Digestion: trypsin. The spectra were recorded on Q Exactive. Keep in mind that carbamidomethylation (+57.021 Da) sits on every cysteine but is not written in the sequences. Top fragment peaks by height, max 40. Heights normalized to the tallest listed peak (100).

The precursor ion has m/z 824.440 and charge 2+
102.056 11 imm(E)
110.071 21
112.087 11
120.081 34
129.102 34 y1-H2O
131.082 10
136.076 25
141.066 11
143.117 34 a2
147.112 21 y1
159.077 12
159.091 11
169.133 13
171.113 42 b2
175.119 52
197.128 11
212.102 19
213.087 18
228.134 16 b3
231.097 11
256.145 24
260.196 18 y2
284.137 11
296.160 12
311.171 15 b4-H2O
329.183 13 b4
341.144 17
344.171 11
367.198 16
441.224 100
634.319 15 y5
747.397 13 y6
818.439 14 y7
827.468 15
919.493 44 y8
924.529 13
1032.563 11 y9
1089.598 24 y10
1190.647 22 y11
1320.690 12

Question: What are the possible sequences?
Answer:
- VAGTETGITALQMDIK (high)

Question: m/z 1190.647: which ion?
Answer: Peak m/z 1190.647 -> y11: the last 11 residues (TGITALQMDIK), charge 1+.